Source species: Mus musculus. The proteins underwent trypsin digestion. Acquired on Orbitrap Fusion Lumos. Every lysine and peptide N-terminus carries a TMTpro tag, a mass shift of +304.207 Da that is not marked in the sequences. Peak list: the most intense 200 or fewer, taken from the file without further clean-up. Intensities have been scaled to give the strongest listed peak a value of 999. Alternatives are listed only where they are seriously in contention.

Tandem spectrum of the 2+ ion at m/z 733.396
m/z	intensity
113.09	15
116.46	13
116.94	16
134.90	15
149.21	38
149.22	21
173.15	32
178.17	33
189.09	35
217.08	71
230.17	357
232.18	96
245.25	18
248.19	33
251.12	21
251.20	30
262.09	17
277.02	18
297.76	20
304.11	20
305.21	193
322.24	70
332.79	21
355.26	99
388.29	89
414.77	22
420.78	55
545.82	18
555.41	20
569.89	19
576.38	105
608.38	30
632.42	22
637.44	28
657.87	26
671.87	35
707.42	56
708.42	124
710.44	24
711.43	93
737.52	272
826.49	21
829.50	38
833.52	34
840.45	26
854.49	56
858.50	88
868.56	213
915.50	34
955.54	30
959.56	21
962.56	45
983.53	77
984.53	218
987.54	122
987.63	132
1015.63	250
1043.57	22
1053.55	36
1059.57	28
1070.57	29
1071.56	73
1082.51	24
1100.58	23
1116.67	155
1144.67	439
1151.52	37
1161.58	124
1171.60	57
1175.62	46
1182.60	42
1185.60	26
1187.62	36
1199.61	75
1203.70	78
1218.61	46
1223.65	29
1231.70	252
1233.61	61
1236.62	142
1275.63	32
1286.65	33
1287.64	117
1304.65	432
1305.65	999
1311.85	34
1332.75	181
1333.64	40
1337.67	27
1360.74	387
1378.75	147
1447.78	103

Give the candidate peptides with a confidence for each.
KMFESES
Estimated confidence: probable

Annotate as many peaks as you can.
217.08 = y_2-H2O, 304.11 = y_3-H2O, 305.21 = cleaved tag, 671.87 = b_6-H2O++, 737.52 = b_1, 868.56 = b_2, 987.63 = a_3, 1015.63 = b_3, 1116.67 = a_4, 1144.67 = b_4, 1203.70 = a_5, 1231.70 = b_5, 1332.75 = a_6, 1360.74 = b_6

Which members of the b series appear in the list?
b1, b2, b3, b4, b5 and b6.

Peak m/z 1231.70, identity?
The peak at m/z 1231.70 is assigned to b_5, which represents the first 5 residues (KMFES), charge 1+.

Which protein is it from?
Troponin I, fast skeletal muscle (Tnni2, P13412), residues 176 to 182.